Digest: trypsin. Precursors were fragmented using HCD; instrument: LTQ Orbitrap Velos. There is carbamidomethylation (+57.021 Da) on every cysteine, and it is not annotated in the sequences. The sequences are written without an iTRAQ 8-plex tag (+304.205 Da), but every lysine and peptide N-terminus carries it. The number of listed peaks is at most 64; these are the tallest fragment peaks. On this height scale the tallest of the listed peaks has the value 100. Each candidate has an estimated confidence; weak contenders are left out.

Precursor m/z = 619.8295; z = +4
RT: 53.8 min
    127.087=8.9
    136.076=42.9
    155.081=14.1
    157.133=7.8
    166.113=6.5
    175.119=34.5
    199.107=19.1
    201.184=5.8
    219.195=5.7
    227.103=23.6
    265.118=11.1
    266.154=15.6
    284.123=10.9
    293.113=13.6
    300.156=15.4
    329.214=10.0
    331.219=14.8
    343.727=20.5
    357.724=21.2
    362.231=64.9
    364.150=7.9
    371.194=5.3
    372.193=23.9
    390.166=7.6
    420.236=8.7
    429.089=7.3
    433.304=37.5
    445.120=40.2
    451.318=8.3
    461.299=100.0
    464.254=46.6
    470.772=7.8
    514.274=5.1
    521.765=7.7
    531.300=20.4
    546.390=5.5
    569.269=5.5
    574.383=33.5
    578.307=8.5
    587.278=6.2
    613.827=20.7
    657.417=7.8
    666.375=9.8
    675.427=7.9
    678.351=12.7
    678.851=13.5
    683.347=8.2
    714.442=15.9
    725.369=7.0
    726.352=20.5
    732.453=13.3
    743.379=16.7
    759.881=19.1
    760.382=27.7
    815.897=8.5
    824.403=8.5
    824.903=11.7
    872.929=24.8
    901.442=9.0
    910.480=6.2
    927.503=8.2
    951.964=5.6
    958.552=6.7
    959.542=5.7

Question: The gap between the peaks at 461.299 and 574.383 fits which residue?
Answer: The match is leucine or isoleucine (L/I): gap 113.084, residue mass 113.084.

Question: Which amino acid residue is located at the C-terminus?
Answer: R = arginine.

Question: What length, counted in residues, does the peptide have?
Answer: Number of residues: 20.

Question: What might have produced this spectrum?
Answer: GVLTGPEYEALDALPDAERR
Confidence: almost certain

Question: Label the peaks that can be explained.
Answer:
- 175.119: y1
- 331.219: y2
- 166.113: y2++
- 531.300: y4
- 266.154: y4++
- 743.379: y6
- 372.193: y6++
- 927.503: y8
- 464.254: y8++
- 521.765: y9++
- 578.307: y10++
- 613.827: y11++
- 678.351: y12++
- 759.881: y13++
- 824.403: y14++
- 872.929: y15++
- 901.442: y16++
- 951.964: y17++
- 362.231: b1
- 461.299: b2
- 574.383: b3
- 675.427: b4
- 732.453: b5
- 958.552: b7
- 514.274: y4-NH3
- 725.369: y6-H2O
- 726.352: y6-NH3
- 910.480: y8-NH3
- 657.417: b4-H2O
- 714.442: b5-H2O
- 433.304: a2
- 546.390: a3
- 127.087: int(GP-CO)
- 155.081: int(GP)
- 199.107: int(PE-CO)
- 227.103: int(PE)
- 265.118: int(EY-CO)
- 284.123: int(GPE)
- 293.113: int(EY)
- 300.156: int(ALD)
- 364.150: int(YEA)
- 371.194: int(ALDA)
- 390.166: int(PEY)
- 569.269: int(PDAER)
- 136.076: immonium Y
- 678.851: y12++ isotope
- 760.382: y13++ isotope
- 824.903: y14++ isotope
- 959.542: b7 isotope

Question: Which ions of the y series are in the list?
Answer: y1, y2, y4, y6, y8, y9, y10, y11, y12, y13, y14, y15, y16 and y17.

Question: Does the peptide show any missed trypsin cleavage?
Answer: The sequence shows 1: after R19.

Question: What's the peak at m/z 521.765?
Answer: m/z 521.765, ion y9++, the last 9 residues (DALPDAERR), charge 2+.